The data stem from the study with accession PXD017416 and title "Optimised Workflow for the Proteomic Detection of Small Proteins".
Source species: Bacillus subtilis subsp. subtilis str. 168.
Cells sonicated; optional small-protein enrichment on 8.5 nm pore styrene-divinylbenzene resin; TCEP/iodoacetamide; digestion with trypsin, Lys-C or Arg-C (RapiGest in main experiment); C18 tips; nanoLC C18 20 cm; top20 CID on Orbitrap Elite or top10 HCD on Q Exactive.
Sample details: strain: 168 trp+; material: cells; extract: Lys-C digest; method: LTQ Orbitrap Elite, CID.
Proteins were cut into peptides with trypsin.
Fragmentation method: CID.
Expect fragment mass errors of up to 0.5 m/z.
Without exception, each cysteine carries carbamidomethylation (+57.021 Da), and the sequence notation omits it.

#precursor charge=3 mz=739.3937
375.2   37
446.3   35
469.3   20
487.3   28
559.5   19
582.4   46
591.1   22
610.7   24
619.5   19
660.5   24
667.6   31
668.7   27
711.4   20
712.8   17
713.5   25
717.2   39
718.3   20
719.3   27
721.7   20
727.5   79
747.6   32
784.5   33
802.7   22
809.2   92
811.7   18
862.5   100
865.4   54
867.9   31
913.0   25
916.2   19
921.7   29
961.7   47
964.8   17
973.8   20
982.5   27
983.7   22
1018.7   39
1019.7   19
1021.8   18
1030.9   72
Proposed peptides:
1. (carb)-LNDTLIAVVDTGVDSTLADLK (75%)
Precursor neutral mass: 2215.159 Da
What each peak is:
y3+: 375.2
y4+: 446.3
y5+: 559.5
y6+: 660.5
y7+: 747.6
y8+: 862.5
y9+: 961.7
y10+: 1018.7
y13++: 667.6
y14++: 717.2
y16++: 809.2
y17++: 865.4
y18++: 916.2
y19++: 973.8
y20++: 1030.9
b4+: 487.3
b6+: 713.5
b7+: 784.5
b18++: 921.7
y20-H2O++: 1021.8
b4-H2O+: 469.3
b5-H2O+: 582.4
b11-H2O++: 591.1
b12-H2O++: 619.5
y19-H2O++ or b9-H2O+: 964.8
y10+ 13C: 1019.7